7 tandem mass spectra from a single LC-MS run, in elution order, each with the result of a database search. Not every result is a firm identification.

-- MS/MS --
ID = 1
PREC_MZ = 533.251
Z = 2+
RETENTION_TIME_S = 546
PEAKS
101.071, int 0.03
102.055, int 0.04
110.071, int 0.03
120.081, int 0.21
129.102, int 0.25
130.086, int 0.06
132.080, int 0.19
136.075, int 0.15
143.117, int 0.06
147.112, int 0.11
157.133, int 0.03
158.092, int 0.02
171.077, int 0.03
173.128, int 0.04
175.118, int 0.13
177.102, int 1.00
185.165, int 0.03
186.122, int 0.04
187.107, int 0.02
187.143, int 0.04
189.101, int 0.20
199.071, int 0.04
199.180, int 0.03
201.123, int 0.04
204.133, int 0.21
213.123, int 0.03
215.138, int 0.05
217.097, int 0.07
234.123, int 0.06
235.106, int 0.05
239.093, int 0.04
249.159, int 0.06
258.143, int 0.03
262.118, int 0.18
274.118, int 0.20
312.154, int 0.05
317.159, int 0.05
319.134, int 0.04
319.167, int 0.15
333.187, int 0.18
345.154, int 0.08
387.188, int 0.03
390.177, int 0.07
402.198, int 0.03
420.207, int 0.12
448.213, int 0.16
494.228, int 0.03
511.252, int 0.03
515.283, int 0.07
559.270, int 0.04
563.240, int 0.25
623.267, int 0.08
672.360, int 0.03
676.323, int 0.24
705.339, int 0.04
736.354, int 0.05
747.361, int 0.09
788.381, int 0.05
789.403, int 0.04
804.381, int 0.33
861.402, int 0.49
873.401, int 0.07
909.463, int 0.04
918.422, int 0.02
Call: [Carbamidomethyl]-FGGAIDDSAR (70%)
Precursor neutral mass: 1064.487 Da
Explained peaks:
a1 177.102
y9 861.402
y8 804.381
y5 563.240
y6 676.323
F immonium 120.081
y3 333.187
b2 262.118
y4 448.213
y1 175.118
y7 747.361
b4 390.177
a2 234.123
y1-NH3 158.092

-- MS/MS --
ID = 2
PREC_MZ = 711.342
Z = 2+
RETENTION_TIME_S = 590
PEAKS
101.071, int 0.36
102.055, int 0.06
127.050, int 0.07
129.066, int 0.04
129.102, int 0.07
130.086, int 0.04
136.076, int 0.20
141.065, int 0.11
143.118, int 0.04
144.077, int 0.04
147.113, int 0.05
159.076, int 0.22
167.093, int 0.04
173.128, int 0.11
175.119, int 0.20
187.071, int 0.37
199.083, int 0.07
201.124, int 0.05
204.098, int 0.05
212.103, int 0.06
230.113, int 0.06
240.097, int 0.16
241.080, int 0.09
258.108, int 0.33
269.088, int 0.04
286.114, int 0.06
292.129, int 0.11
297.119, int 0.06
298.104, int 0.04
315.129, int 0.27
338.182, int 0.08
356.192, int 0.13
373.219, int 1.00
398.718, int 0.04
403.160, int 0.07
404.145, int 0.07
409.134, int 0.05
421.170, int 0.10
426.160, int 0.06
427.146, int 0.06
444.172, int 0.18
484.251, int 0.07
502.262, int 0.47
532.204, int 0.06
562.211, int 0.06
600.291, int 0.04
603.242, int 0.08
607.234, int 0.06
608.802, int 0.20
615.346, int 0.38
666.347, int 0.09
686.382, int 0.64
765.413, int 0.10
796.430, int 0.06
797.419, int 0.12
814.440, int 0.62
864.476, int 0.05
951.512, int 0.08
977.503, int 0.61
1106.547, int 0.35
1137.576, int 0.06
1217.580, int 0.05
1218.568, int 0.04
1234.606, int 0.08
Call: GEQEYQALEPTR via the M+1 peak (99%)
Formula: C60H93N17O23; Theoretical neutral mass: 1419.6630 Da; Explained intensity: 81%; Species: Dictyostelium discoideum; Precursor neutral mass: 1420.669 Da (M+1 peak)
Explained peaks:
y3 373.219
y6 686.382
y7 814.440
y8 977.503
y4 502.262
y5 615.346
b2 187.071
Q immonium 101.071
y9 1106.547
int EQ 258.108
b3 315.129
a2 159.076
y10-H2O++ 608.802
y1 175.119
Y immonium 136.076
b4 444.172
int EQ-H2O 240.097
y3-NH3 356.192
y7-NH3 797.419
int YQ 292.129
int QEY 421.170
y10 1234.606
y4-H2O 484.251
int QEY-H2O 403.160
int EQ-CO 230.113
E immonium 102.055
b5 607.234
b3-H2O 297.119
b4-H2O 426.160
b4-NH3 427.146
y7-H2O 796.430
y10-NH3 1217.580
b3-NH3 298.104
y7-H2O++ 398.718

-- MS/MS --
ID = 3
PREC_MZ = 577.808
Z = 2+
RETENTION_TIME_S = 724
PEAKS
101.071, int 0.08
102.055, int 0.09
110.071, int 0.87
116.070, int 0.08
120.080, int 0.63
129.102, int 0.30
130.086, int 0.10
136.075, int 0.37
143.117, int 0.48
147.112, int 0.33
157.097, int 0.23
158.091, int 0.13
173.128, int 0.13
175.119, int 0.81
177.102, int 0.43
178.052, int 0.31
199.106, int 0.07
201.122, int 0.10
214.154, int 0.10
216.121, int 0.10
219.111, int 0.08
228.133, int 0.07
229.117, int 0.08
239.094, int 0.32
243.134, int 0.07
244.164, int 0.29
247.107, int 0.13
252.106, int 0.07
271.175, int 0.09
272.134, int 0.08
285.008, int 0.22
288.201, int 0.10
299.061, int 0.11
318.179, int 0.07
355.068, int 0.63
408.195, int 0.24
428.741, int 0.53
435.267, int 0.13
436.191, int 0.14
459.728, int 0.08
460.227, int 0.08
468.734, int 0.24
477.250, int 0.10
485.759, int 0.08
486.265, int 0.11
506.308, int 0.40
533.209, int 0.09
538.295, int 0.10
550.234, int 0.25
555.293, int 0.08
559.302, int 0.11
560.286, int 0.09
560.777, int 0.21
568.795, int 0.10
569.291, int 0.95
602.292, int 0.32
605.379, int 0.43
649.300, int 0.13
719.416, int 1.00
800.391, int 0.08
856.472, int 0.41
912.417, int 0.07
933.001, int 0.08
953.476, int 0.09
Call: [Formyl]-GVNHNVAFLR (85%)
Formula: C51H79N17O14; Theoretical neutral mass: 1153.5992 Da; Explained intensity: 55%; Species: Dictyostelium discoideum; Precursor neutral mass: 1153.601 Da
Explained peaks:
y6 719.416
p-NH3++ 569.291
H immonium 110.071
y1 175.119
F immonium 120.080
y7++ 428.741
y5 605.379
y7 856.472
y4 506.308
b5 550.234
a4 408.195
a2 157.097
b4 436.191
y3 435.267
b6 649.300
y1-NH3 158.091
p-H2O++ 568.795
y8-NH3++ 477.250
y2 288.201
b5-NH3 533.209
y2-NH3 271.175
y8-NH3 953.476
y8++ 485.759
int AF 219.111
int NH 252.106
int VAF 318.179

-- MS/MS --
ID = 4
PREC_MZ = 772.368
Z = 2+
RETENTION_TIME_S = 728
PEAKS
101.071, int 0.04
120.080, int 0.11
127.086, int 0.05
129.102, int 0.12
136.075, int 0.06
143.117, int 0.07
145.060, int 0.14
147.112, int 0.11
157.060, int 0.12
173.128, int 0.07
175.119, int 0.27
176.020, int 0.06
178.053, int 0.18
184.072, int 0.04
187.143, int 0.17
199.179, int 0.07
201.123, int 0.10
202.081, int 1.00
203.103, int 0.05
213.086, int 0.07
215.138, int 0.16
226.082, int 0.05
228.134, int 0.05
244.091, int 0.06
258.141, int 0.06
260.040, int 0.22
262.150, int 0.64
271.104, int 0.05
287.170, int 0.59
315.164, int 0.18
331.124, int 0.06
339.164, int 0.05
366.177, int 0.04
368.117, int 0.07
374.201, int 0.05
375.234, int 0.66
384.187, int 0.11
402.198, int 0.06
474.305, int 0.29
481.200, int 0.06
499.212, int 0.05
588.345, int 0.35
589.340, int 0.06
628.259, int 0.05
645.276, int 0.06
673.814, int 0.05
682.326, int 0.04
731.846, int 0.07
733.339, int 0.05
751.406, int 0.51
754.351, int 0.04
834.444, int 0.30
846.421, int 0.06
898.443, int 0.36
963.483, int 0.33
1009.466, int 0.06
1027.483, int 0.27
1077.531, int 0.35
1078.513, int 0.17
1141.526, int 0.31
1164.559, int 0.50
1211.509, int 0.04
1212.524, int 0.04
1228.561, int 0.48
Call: SGGLSNEM[Oxidation]YNVLSR via the M+1 peak (99%)
Formula: C63H103N19O24S; Theoretical neutral mass: 1541.7144 Da; Explained intensity: 77%; Species: Dictyostelium discoideum; Precursor neutral mass: 1542.721 Da (M+1 peak)
Explained peaks:
b3 202.081
y3 375.234
y2 262.150
a4 287.170
y6 751.406
y10-CH4SO 1164.559
y10 1228.561
y7 898.443
y5 588.345
y9-CH4SO 1077.531
y8-CH4SO 963.483
y9 1141.526
y7-CH4SO 834.444
y4 474.305
y1 175.119
y8 1027.483
b4 315.164
b2 145.060
b5-H2O 384.187
int LS 201.123
int LS-CO 173.128
Y immonium 136.075
y8-H2O 1009.466
int NE 244.091
int GLS 258.141
b7 645.276
b5 402.198
int SNE 331.124
int GGL 228.134
b6-NH3 499.212
a5 374.201
int NE-H2O 226.082
b7-NH3 628.259
b3-H2O 184.072

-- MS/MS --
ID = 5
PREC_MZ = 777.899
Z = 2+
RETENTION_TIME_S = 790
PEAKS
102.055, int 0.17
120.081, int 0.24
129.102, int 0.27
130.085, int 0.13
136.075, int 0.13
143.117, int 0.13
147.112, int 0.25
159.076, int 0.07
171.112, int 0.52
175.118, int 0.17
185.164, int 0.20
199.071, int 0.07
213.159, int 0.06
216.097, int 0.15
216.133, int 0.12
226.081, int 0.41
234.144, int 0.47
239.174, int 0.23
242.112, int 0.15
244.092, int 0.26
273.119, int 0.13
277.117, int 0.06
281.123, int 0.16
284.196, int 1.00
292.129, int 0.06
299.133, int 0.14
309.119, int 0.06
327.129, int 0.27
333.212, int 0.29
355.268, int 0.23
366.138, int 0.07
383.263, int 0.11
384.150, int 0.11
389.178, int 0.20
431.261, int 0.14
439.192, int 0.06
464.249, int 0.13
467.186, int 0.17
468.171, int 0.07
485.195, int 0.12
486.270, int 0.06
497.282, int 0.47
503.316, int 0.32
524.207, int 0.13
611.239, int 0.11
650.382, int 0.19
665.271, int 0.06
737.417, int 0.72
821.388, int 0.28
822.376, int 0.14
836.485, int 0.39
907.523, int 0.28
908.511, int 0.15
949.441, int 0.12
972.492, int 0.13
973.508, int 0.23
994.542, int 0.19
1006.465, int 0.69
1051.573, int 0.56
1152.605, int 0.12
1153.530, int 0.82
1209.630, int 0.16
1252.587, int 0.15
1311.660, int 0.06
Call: ENTGTGSAVSFGLVSK via the M+1 peak (99%)
Formula: C66H108N18O25; Theoretical neutral mass: 1552.7733 Da; Explained intensity: 51%; Species: Dictyostelium discoideum; Precursor neutral mass: 1553.783 Da (M+1 peak)
Explained peaks:
y7 737.417
y11 1051.573
int AV 171.112
y2 234.144
b2-H2O 226.081
y8 836.485
y5 503.316
y3 333.212
y9 907.523
b3-H2O 327.129
y1-H2O 129.102
b2 244.092
y1 147.112
F immonium 120.081
int LV-CO 185.164
y10 994.542
y6 650.382
a1 102.055
y13 1209.630
a2 216.097
int AV-CO 143.117
y1-NH3 130.085
int NTG 273.119
y12 1152.605
y2-H2O 216.133
b5-H2O 485.195
b4-H2O 384.150
int TG 159.076
int SFG 292.129
int LV 213.159

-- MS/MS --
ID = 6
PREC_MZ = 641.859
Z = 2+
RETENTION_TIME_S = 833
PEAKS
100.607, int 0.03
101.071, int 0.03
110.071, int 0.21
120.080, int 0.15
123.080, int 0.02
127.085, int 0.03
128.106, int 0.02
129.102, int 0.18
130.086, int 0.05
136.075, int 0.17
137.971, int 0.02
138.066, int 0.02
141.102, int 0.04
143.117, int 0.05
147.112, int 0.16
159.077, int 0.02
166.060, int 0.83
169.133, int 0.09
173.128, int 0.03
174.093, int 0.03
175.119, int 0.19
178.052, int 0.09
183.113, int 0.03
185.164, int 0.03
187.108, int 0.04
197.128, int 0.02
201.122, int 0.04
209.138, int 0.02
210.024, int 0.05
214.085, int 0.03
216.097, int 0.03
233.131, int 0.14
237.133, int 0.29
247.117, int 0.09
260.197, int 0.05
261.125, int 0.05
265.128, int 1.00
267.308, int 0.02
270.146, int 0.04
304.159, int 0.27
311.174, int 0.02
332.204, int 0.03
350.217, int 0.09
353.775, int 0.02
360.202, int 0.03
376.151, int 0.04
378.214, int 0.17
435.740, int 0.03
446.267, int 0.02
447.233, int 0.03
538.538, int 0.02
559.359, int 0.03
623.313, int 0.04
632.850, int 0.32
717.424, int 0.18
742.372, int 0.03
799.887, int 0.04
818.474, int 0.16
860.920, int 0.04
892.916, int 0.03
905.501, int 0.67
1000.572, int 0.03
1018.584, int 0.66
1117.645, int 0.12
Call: [Formyl]-HVISTGTLASLR (85%)
Formula: C55H95N17O18; Theoretical neutral mass: 1281.7041 Da; Explained intensity: 70%; Species: Dictyostelium discoideum; Precursor neutral mass: 1281.703 Da
Explained peaks:
b2 265.128
b1 166.060
y9 905.501
y10 1018.584
p-H2O++ 632.850
a2 237.133
H immonium 110.071
y1 175.119
y7 717.424
b3 378.214
y8 818.474
y11 1117.645
b2-H2O 247.117
a3 350.217
int IS 201.122
b6 623.313
b4-H2O 447.233
b3-H2O 360.202
y10-H2O 1000.572
int IS-H2O 183.113
int IS-CO 173.128
y5 559.359
a1 138.066
int TG 159.077
y4 446.267

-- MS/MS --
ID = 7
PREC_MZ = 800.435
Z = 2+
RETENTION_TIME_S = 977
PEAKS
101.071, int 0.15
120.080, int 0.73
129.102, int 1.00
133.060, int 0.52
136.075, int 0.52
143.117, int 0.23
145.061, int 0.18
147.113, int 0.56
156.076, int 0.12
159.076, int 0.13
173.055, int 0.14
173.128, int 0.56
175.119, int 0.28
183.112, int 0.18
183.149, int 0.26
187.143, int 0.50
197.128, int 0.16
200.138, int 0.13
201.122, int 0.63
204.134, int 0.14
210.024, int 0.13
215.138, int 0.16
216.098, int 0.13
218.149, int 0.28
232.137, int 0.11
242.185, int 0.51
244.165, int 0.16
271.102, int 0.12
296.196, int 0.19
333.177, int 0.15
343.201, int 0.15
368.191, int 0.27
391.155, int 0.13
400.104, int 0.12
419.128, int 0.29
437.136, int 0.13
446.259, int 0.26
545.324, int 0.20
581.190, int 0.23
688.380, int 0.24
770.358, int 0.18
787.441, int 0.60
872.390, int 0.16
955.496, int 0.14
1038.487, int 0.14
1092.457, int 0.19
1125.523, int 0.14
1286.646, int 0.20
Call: VTLDNGNVVE[Methyl]VLDAK (90%)
Formula: C69H118N18O25; Theoretical neutral mass: 1598.8516 Da; Explained intensity: 42%; Species: Dictyostelium discoideum; Precursor neutral mass: 1598.855 Da
Explained peaks:
y1-H2O 129.102
b2 201.122
y7 787.441
a2 173.128
y1 147.113
y2 218.149
y4 446.259
y6 688.380
y5 545.324
y12 1286.646
b3-H2O 296.196
b2-H2O 183.112
y3 333.177
b10-NH3 1038.487
y2-H2O 200.138

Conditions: Organisms in this study: Dictyostelium discoideum and Salmonella enterica subsp. enterica serovar Typhimurium str. 14028S. Experimental condition: fraction: gel slice 4. The sample was digested using trypsin. Acquisition details: instrument Q Exactive, fragmentation HCD.